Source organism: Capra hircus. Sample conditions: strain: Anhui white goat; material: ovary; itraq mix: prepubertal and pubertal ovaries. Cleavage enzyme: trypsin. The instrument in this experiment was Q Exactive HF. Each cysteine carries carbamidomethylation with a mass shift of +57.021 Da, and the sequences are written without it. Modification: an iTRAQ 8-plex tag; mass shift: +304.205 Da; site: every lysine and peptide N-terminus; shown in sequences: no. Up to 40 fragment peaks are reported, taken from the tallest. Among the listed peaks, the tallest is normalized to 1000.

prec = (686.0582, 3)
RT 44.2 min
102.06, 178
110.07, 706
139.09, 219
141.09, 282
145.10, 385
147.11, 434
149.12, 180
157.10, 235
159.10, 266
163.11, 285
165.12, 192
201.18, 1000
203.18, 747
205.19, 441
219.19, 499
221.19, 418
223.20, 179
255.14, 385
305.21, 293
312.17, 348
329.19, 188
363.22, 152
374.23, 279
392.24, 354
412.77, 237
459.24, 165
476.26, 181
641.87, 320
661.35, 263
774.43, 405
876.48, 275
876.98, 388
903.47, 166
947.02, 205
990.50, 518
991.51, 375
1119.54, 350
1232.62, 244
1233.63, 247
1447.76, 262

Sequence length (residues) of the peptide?
Residue count: 13.

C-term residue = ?
R (arginine).

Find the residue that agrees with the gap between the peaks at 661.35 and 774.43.
The residue mass of leucine or isoleucine (L/I) is 113.08, which matches the gap of 113.08.

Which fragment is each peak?
immonium E	102.06
y2-NH3	255.14
whole tag	305.21
y3-NH3	312.17
y3	329.19
b1	392.24
b2++	412.77
y4-NH3	459.24
y4	476.26
b6++	641.87
y6	661.35
y7	774.43
y8	903.47
y9	990.50
y10	1119.54
y11	1232.62
y11 iso1	1233.63

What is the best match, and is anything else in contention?
1. SKLESELANFGPR 99%